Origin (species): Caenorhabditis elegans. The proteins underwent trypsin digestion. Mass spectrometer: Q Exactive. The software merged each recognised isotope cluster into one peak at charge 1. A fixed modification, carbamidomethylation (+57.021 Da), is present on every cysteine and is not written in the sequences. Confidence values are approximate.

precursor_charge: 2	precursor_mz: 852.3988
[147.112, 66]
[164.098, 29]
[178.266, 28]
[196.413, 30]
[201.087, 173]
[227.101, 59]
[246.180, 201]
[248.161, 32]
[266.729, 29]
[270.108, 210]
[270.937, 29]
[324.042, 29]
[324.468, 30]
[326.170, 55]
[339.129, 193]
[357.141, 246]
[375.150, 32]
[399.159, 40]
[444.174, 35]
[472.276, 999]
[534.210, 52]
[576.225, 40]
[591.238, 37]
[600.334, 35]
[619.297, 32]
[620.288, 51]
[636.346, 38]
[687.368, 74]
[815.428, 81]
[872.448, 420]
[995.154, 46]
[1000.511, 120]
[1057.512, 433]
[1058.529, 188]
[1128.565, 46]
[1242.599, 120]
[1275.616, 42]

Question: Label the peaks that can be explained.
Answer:
y1	147.112
b2	201.087
internal-PE	227.101
y2	246.180
b3-H2O	270.108
internal-PEV	326.170
b4-H2O	357.141
b4	375.150
b5-H2O	444.174
y4	472.276
b7	576.225
y6	600.334
y7	687.368
y9	815.428
y10	872.448
y12	1000.511
y14	1128.565
y16	1242.599

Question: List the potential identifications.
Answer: [Acetyl]-ASSSSGGAGGAGGASGAPEVK
How sure: 99%